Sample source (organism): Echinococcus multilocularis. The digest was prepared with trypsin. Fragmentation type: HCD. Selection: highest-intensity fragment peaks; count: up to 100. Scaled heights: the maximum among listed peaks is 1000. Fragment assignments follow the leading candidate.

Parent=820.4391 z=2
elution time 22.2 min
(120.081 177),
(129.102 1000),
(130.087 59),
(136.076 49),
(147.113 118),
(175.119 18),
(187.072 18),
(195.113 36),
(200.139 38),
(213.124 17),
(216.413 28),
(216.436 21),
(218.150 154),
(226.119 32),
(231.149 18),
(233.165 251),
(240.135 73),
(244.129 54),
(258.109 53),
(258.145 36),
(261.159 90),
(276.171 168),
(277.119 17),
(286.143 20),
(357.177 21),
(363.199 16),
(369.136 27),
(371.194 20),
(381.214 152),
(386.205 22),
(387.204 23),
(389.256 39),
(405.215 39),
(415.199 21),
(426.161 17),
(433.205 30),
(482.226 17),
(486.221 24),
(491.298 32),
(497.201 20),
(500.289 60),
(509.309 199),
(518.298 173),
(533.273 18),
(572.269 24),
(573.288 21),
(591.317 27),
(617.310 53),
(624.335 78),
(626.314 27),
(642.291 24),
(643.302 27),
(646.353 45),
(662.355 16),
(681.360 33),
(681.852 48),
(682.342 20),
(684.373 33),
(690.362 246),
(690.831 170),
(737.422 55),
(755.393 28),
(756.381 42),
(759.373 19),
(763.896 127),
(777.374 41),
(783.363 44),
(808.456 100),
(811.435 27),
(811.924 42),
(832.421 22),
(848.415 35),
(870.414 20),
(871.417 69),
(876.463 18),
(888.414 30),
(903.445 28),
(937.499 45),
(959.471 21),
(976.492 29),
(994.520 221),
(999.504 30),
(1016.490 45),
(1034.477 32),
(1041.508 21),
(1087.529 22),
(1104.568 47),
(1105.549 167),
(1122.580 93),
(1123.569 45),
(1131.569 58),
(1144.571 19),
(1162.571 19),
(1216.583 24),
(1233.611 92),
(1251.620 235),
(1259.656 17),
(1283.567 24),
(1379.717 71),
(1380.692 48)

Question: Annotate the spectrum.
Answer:
- imm. F, 120.081
- y1-18, 129.102
- y1-17, 130.087
- imm. Y, 136.076
- y1, 147.113
- int GE, 187.072
- y2-18, 200.139
- y2, 218.150
- a2, 233.165
- int KE-18, 240.135
- int DK, 244.129
- int EQ, 258.109
- int KE, 258.145
- b2, 261.159
- int FK, 276.171
- int GEAL, 371.194
- y3, 381.214
- int KEQ, 386.205
- int FKE-18, 387.204
- b3, 389.256
- int FKE, 405.215
- y4-18, 491.298
- b4-18, 500.289
- y4, 509.309
- b4, 518.298
- int FKEQ, 533.273
- y11-18^2+, 617.310
- y5, 624.335
- y11^2+, 626.314
- b5, 646.353
- y12-18^2+, 681.360
- y12-17^2+, 681.852
- y12^2+, 690.362
- y6, 737.422
- y13^2+, 763.896
- y7, 808.456
- precursor-18^2+, 811.435
- precursor-17^2+, 811.924
- b7, 832.421
- y8, 937.499
- y9, 994.520
- y10-18, 1104.568
- y10-17, 1105.549
- y10, 1122.580
- b10, 1131.569
- y11-18, 1233.611
- y11, 1251.620
- b11, 1259.656
- y12, 1379.717

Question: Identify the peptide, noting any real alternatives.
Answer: IFKEQGEALDKYAK
How sure: 0.99